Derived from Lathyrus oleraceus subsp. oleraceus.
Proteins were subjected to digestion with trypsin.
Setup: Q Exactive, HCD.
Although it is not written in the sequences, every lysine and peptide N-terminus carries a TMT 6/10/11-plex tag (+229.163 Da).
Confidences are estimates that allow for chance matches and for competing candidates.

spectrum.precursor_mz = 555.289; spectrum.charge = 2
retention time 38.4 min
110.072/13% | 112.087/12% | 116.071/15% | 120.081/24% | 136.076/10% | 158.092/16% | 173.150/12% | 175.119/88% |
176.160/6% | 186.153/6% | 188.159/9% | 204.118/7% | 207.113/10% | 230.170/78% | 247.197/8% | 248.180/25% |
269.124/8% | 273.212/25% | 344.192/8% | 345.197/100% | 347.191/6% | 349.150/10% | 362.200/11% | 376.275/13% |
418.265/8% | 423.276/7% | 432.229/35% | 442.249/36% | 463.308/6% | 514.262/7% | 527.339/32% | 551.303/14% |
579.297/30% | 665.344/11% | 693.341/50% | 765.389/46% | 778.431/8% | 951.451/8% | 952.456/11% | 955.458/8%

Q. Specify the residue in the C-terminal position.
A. The residue is arginine (R).

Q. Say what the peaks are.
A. imm. R-NH3 (112.087), imm. F (120.081), y1-NH3 (158.092), y1 (175.119), whole tag (230.170), b1 (345.197), int(SFN) (349.150), b2 (432.229), y4-NH3 (514.262), a3 (551.303), b3 (579.297), a4 (665.344), b4 (693.341), y6 (765.389)

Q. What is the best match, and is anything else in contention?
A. DSFNLER - 0.90